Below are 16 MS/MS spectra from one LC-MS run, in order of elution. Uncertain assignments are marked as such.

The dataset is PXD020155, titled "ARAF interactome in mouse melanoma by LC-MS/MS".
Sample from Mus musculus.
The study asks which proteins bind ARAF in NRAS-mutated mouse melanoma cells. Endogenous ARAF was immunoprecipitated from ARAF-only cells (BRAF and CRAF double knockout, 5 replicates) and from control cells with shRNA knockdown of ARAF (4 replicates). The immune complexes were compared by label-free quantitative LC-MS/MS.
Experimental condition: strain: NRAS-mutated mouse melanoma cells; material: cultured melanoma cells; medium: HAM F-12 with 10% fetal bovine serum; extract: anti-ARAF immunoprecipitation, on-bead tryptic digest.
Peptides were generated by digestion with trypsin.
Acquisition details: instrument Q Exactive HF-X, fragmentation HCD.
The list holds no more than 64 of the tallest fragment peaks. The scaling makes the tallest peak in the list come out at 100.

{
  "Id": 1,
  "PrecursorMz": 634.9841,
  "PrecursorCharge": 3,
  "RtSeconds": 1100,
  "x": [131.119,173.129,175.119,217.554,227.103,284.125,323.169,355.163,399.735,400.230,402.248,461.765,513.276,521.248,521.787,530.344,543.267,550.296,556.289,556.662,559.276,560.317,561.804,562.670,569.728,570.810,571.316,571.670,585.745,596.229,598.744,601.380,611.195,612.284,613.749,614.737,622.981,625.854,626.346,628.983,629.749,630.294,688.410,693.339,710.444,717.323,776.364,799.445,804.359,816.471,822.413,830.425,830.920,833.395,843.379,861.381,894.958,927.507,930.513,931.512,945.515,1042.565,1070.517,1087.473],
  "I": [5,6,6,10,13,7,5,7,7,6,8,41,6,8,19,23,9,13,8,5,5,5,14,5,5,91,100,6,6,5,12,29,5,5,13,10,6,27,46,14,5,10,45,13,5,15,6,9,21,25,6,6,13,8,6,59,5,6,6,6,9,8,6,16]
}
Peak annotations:
- GPE internal, 284.125
- PEQ internal, 355.163
- y8-H2O^2, 399.735
- y8-NH3^2, 400.230
- y10-NH3^2, 513.276
- y10^2, 521.787
- y5, 530.344
- b5, 543.267
- y11^2, 550.296
- y6, 601.380
- b6-H2O, 612.284
- prec-H2O^3, 628.983
- b6, 630.294
- y7, 688.410
- b7, 717.323
- a8, 776.364
- y8-NH3, 799.445
- b8, 804.359
- y8, 816.471
- b9-H2O, 843.379
- b9, 861.381
- y9-H2O, 927.507
- y9, 945.515
- y10, 1042.565
- b11, 1087.473
Possible sequences:
- RQNGSSSSGPEQSAGGIRK (99%)
Modified residues: none

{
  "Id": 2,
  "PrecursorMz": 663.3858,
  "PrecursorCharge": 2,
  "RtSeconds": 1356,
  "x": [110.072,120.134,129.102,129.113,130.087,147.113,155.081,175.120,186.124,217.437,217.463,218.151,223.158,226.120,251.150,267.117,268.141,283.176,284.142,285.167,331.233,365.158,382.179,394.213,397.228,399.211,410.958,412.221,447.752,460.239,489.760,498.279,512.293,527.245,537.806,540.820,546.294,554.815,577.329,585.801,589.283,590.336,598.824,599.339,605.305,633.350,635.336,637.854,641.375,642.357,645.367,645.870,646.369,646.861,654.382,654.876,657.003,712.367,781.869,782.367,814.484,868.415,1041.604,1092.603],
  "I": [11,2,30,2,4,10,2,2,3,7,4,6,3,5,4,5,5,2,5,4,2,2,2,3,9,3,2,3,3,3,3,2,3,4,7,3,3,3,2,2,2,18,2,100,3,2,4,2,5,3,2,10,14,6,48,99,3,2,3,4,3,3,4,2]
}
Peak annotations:
- y1-H2O, 129.102
- imm R, 129.113
- y1-NH3, 130.087
- y1, 147.113
- y2, 218.151
- b2-NH3, 268.141
- b2, 285.167
- y3, 331.233
- b3-NH3, 382.179
- b3, 399.211
- b7^2, 447.752
- b8-NH3^2, 489.760
- b8^2, 498.279
- b4, 512.293
- b9-NH3^2, 546.294
- b9^2, 554.815
- b10^2, 590.336
- prec-H2O^2, 654.382
- prec-NH3^2, 654.876
- y7, 814.484
- y9, 1041.604
Possible sequences:
- QRNLPRETLAK (99%)
Modified residues: none

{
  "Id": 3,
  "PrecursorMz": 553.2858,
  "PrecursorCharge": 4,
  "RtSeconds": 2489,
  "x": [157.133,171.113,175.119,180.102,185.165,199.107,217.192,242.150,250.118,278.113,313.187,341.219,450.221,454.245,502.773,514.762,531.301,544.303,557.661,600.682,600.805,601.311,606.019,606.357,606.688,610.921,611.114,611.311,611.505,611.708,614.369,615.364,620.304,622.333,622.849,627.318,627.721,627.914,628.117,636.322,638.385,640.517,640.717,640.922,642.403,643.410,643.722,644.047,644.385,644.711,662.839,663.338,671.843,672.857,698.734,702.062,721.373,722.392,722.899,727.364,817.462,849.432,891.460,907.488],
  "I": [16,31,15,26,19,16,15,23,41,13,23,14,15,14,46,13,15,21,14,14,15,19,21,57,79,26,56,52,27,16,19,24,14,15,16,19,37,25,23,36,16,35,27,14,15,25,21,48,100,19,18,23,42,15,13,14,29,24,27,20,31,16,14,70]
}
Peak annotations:
- b2, 242.150
- b3, 313.187
- y8^2, 514.762
- y10^2, 600.805
- y10^2 isotope, 601.311
- y11-H2O^2, 627.318
- y11^2, 636.322
- y12-H2O^2, 662.839
- y12-H2O^2 isotope, 663.338
- y12^2, 671.843
- y13-NH3^2, 727.364
- y7, 891.460
Possible sequences:
- LQALANEQAATAHEVEKMQK (90%)
Modified residues: none

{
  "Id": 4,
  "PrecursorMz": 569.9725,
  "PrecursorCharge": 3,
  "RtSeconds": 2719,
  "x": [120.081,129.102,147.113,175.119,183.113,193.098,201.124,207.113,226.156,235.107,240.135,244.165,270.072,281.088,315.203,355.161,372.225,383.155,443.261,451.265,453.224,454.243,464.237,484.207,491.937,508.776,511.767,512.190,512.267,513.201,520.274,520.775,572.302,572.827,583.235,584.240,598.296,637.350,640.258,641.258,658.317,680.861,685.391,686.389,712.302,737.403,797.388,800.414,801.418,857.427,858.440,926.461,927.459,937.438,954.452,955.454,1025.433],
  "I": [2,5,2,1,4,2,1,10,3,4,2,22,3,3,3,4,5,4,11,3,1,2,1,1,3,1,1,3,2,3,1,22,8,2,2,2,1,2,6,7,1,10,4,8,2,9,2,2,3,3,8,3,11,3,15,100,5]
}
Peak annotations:
- imm F, 120.081
- y1, 175.119
- a2, 207.113
- b2, 235.107
- y7^2, 451.265
- y11^3, 454.243
- y12^3, 491.937
- y8^2, 508.776
- y9^2, 572.827
- y10^2, 637.350
- y11^2, 680.861
- y12^2, 737.403
Possible sequences:
- SFLSEKDSLLQRER (90%)
Modified residues: none

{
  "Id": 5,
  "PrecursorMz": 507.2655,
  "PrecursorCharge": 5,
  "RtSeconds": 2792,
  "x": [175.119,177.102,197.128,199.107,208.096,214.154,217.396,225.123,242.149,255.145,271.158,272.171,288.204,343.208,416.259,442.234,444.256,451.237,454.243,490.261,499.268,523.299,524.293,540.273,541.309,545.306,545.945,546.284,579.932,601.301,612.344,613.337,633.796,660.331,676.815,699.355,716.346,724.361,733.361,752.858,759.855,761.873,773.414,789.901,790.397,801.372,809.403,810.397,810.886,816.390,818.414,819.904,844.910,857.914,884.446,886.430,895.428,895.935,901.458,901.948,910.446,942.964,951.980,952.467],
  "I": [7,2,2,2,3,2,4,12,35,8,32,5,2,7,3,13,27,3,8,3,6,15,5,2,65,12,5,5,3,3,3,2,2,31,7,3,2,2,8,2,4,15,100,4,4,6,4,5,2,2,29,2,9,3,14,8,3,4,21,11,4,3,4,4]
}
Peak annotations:
- y1, 175.119
- PT internal, 199.107
- y2-NH3, 255.145
- y5^2, 271.158
- y2, 272.171
- y3, 343.208
- y4, 444.256
- y5-H2O, 523.299
- y5, 541.309
- b15^3, 545.945
- b15^3 isotope, 546.284
- y6, 612.344
- b14^2, 789.901
- b14^2 isotope, 790.397
- b15-H2O^2, 809.403
- b15^2, 818.414
- b17-H2O^2, 901.458
- b17-NH3^2, 901.948
- b18-H2O^2, 951.980
- b18-NH3^2, 952.467
Possible sequences:
- LGLSVFTHHRVDSEGPSTAPTAPR (90%)
Modified residues: none

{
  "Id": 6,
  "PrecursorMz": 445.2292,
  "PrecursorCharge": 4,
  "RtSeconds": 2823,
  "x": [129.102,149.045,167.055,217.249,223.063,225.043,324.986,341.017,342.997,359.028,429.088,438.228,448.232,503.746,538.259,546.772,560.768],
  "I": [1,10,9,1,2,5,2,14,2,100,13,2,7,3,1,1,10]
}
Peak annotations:
- b7^2, 438.228
- y4, 448.232
- b8^2, 503.746
- b9^2, 560.768
Possible sequences:
- RDNRVAYMNPIAMAR (90%)
Modified residues: none

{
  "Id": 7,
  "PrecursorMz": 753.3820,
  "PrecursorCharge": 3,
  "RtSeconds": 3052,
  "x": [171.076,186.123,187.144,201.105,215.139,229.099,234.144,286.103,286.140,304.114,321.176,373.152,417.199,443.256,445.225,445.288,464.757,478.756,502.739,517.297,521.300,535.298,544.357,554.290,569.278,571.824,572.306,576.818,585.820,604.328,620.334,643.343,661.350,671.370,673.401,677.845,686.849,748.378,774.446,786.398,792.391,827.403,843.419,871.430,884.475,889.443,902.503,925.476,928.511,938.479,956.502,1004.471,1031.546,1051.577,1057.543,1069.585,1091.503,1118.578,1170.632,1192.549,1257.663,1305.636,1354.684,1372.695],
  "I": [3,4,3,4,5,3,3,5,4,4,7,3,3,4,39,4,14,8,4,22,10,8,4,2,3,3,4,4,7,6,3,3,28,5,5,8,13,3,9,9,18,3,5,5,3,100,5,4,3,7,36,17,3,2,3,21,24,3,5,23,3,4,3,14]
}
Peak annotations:
- y4, 445.288
- y5, 544.357
- y6, 673.401
- y7, 774.446
- b7-NH3, 792.391
- y15^2, 827.403
- y8, 902.503
- y9, 1031.546
- y10, 1118.578
Possible sequences:
- FSLKEFGETTSEQTEVAARK (90%)
Modified residues: none
Likely interfering peptide: GKEKEVDGLLTSDPMGSPVSSK [z=3] - b2 186.123, y2 234.144, y3 321.176, y5 517.297, b5 572.306, y6 604.328, y7 661.350, b6 671.370, b7 786.398, b8 843.419, y9 889.443, b9 956.502, y10 1004.471, b10 1069.585, y11 1091.503, b11 1170.632, y12 1192.549, b12 1257.663, y13 1305.636, b13 1372.695

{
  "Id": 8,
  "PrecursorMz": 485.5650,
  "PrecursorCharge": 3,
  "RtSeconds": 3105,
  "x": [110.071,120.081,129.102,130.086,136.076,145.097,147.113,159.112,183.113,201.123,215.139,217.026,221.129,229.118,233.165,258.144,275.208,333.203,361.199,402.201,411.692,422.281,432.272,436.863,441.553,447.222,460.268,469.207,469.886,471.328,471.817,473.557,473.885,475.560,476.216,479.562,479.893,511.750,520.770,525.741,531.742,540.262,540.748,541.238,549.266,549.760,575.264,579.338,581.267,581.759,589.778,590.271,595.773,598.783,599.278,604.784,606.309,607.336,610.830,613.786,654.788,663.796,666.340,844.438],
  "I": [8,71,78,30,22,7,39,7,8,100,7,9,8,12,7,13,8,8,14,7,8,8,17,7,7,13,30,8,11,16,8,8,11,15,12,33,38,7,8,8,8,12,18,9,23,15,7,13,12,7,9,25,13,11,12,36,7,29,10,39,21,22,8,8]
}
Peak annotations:
- y1-H2O, 129.102
- y1-NH3, 130.086
- imm Y, 136.076
- y1, 147.113
- y2-H2O, 258.144
- y7^2, 411.692
- y8^2, 476.216
- prec-H2O^3, 479.562
- prec-NH3^3, 479.893
- y9^2, 525.741
- y10-NH3^2, 581.267
- y10^2, 589.778
Possible sequences:
- YLQVECDTQVEK (80%)

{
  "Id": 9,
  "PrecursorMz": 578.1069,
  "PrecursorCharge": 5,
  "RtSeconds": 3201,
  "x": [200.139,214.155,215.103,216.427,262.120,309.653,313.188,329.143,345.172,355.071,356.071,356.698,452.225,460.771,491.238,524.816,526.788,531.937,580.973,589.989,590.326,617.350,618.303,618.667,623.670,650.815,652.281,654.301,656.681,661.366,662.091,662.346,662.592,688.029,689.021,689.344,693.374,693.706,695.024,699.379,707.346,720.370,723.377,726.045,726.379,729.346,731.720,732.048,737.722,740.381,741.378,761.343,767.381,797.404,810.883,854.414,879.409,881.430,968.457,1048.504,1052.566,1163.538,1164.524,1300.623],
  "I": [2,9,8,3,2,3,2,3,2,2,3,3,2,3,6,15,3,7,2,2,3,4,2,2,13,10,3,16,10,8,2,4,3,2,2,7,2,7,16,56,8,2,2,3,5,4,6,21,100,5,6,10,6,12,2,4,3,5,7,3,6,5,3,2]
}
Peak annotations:
- a2, 214.155
- y13^3, 531.937
- y4, 617.350
- y10^2, 650.815
- b7-NH3, 720.370
- y13^2, 797.404
- y10, 1300.623
Possible sequences:
- QIPGRQGPFPSKPPVPDNDEIWKQR (60%)
Likely interfering peptide: LHSNPSAFNIYCNVR [z=3] - b4 452.225, y4 491.238, y5 654.301, b7 707.346, y6 767.381, b8 854.414, y7 881.430, b9 968.457

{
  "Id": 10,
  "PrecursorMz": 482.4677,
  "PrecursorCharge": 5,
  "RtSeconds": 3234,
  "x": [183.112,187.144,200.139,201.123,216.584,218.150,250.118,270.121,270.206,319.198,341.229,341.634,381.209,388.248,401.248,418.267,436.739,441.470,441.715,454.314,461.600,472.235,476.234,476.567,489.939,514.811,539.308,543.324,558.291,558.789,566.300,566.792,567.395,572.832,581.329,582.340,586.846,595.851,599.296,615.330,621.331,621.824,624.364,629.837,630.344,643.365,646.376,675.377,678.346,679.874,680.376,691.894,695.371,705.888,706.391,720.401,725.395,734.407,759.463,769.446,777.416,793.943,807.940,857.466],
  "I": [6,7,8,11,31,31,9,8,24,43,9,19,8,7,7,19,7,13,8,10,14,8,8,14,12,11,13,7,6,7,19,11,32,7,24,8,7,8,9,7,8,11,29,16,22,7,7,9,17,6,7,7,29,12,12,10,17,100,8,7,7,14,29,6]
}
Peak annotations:
- y2-H2O, 200.139
- y2-NH3, 201.123
- y2, 218.150
- y3, 319.198
- y4, 418.267
- b14^3, 489.939
- b10^2, 539.308
- y5, 581.329
- b11-H2O^2, 586.846
- b11^2, 595.851
- b12^2, 624.364
- y6-NH3, 678.346
- y6, 695.371
- b14-H2O^2, 725.395
- b14^2, 734.407
- y7-NH3, 777.416
- b15^2, 807.940
- b16^2, 857.466
Possible sequences:
- LIRDKVAGHSLGYGFVNYVTAK (99%)
Modified residues: none

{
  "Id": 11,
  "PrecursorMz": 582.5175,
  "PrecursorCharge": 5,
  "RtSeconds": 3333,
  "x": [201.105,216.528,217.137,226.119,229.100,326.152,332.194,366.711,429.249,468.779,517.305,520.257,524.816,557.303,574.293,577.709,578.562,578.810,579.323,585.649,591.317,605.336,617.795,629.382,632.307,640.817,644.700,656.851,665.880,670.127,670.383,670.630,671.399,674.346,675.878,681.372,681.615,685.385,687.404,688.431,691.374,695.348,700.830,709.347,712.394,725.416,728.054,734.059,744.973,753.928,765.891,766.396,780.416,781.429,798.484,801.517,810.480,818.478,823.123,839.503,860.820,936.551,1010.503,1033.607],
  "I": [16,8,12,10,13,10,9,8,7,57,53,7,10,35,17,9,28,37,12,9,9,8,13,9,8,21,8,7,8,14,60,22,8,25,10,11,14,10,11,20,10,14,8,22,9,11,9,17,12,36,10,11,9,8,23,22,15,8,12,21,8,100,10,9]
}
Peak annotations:
- y6^2, 366.711
- b10^2, 517.305
- y9^2, 574.293
- y10^2, 617.795
- y11^2, 674.346
- y20^3, 780.416
- b15^2, 781.429
- y8, 1010.503
- b10, 1033.607
Possible sequences:
- SVVGNLHRLGVTNTIISHYDGRQFPK (90%)
Modified residues: none

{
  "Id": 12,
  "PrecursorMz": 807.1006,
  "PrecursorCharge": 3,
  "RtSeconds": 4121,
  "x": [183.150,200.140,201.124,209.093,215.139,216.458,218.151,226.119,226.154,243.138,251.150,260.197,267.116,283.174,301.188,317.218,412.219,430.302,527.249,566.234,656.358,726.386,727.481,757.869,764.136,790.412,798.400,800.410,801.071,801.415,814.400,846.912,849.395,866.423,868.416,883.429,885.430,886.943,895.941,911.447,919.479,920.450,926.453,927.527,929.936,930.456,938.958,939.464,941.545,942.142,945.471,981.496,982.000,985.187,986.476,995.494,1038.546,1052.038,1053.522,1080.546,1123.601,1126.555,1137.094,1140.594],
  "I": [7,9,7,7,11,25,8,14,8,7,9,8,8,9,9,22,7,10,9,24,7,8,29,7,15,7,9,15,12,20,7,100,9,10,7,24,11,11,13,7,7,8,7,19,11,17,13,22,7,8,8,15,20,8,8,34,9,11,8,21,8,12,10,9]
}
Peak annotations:
- SL internal, 201.124
- y2, 260.197
- a2, 267.116
- y3, 317.218
- LNPS internal, 412.219
- y4, 430.302
- b4, 566.234
- prec-NH3^3, 801.415
- b14^2, 846.912
- y17^2, 927.527
- b16^2, 938.958
- b16^2 isotope, 939.464
- b17^2, 995.494
- b18^2, 1052.038
- b19^2, 1080.546
- y11-NH3, 1123.601
- b20^2, 1137.094
Possible sequences:
- YMRDPTFVRLNPSDPSLIGLK (90%)
Modified residues: none

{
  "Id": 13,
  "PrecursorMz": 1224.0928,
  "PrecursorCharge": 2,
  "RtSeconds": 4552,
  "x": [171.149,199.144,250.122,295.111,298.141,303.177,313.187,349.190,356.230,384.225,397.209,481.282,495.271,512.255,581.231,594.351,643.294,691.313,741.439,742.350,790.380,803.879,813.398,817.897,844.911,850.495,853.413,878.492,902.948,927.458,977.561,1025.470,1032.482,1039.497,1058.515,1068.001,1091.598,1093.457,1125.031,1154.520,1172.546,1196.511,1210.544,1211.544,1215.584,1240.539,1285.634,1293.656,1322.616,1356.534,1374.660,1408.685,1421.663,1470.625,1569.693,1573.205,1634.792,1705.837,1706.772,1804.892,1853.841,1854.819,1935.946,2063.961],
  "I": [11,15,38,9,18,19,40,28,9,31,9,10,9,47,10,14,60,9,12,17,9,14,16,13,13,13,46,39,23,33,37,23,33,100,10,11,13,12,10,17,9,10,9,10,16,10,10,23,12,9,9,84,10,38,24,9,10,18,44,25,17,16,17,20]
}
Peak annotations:
- a2, 171.149
- b2, 199.144
- y2, 250.122
- MY internal, 295.111
- PEA internal, 298.141
- b3, 313.187
- y3, 349.190
- a4, 356.230
- b4, 384.225
- PEAV internal, 397.209
- b5, 481.282
- PIFH internal, 495.271
- y4, 512.255
- y5, 643.294
- PEAVMY internal, 691.313
- b7, 741.439
- y7, 813.398
- b15^2, 817.897
- b16-NH3^2, 844.911
- a8, 850.495
- b16^2, 853.413
- b8, 878.492
- b17^2, 902.948
- b9, 977.561
- y18^2, 1032.482
- y9, 1039.497
- y19^2, 1068.001
- b10, 1091.598
- y20^2, 1125.031
- y10, 1154.520
- prec-NH3^2, 1215.584
- b12, 1293.656
- b13, 1408.685
- y13, 1470.625
- y14, 1569.693
- b15, 1634.792
- b16, 1705.837
- y15, 1706.772
- b17, 1804.892
- y16, 1853.841
- b18, 1935.946
- y18, 2063.961
Possible sequences:
- VVNAPIFHVNSDDPEAVMYVCK (99%)
Modified residues: none

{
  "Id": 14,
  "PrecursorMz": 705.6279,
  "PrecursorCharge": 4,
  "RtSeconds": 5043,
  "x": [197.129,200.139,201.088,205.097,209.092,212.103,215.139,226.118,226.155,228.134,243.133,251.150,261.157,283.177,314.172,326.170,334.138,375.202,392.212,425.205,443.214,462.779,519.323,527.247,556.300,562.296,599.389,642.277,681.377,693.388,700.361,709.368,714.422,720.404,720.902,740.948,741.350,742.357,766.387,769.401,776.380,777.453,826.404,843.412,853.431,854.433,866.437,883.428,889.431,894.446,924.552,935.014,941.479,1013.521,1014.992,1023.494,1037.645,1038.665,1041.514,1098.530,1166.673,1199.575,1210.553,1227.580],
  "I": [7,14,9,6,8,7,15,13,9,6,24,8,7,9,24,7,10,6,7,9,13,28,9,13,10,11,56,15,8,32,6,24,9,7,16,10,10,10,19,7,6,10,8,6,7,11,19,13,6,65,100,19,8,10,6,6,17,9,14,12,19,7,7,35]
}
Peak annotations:
- LN-CO internal, 200.139
- EA internal, 201.088
- FG internal, 205.097
- EI-CO internal, 215.139
- PK internal, 226.155
- LN internal, 228.134
- EI internal, 243.133
- y2, 261.157
- IEA internal, 314.172
- PID internal, 326.170
- FGE internal, 334.138
- EIEA internal, 443.214
- y8^2, 462.779
- y9^2, 519.323
- b4, 562.296
- y5, 599.389
- a5, 681.377
- b5, 709.368
- y6, 714.422
- b6, 766.387
- b15-NH3^2, 883.428
- b7, 894.446
- y8, 924.552
- a8, 1013.521
- b8-H2O, 1023.494
- y9, 1037.645
- b8, 1041.514
- b9, 1098.530
- y10, 1166.673
- b10-NH3, 1210.553
- b10, 1227.580
Possible sequences:
- IREYFGQFGEIEAIELPIDPKLNK (99%)
Modified residues: none

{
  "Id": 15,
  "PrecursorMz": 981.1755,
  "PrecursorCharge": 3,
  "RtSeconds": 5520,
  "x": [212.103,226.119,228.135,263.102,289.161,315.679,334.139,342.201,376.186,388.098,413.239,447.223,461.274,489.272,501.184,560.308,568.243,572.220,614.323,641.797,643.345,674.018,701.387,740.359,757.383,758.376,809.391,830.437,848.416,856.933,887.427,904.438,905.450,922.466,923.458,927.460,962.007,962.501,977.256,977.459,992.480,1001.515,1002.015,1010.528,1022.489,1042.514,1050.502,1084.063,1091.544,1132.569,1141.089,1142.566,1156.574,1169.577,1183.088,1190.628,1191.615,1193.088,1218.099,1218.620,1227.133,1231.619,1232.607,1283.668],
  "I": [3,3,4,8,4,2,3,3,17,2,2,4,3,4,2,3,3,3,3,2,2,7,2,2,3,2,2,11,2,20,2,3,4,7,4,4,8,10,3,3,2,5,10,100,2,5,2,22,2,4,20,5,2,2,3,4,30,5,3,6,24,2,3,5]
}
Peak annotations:
- b2, 263.102
- y2, 289.161
- DLL internal, 342.201
- b3, 376.186
- DLLA internal, 413.239
- a4, 461.274
- b4, 489.272
- b5, 560.308
- b6-H2O, 643.345
- y6, 701.387
- b7-H2O, 757.383
- b7-NH3, 758.376
- y7, 830.437
- y16-NH3^2, 848.416
- y16^2, 856.933
- b8-NH3, 905.450
- b8, 922.466
- y8-H2O, 927.460
- y18^2, 962.007
- y18^2 isotope, 962.501
- b9-H2O, 1001.515
- y19-NH3^2, 1002.015
- y19^2, 1010.528
- y9, 1042.514
- y20^2, 1084.063
- y21-NH3^2, 1132.569
- y21^2, 1141.089
- y22-NH3^2, 1183.088
- y22^2, 1191.615
- y23-NH3^2, 1218.620
- y23^2, 1227.133
- y24^2, 1283.668
Possible sequences:
- FDLLATNFPPLPGSSSRVPDELGLENR (99%)
Modified residues: none

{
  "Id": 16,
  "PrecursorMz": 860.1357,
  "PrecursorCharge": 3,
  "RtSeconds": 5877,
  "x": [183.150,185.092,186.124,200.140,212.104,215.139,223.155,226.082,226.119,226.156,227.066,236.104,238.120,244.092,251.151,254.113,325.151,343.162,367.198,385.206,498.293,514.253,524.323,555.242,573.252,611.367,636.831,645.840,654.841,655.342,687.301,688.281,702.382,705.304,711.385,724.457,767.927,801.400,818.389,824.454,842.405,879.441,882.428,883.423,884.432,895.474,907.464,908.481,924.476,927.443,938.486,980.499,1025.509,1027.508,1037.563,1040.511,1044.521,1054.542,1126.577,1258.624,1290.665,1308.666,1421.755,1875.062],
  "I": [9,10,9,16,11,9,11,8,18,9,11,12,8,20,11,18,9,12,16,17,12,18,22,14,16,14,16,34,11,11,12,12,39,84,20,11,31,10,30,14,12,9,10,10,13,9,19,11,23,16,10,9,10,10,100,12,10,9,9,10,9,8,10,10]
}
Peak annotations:
- PS internal, 185.092
- KG internal, 186.124
- PK internal, 226.156
- y2-H2O, 244.092
- PTGS internal, 343.162
- b4-H2O, 367.198
- b4, 385.206
- PSSLL internal, 498.293
- b5, 514.253
- PTGSTE internal, 573.252
- b13-H2O^2, 645.840
- b13^2, 654.841
- b13^2 isotope, 655.342
- y7-H2O, 687.301
- y7-NH3, 688.281
- b14-H2O^2, 702.382
- y7, 705.304
- b14^2, 711.385
- b15^2, 767.927
- y8, 818.389
- b9, 924.476
- b10, 1037.563
- b13-H2O, 1290.665
- b13, 1308.666
- b14, 1421.755
Possible sequences:
- AALEEPKGQIPSSLLLLLPTGSTEN (90%)
Modified residues: none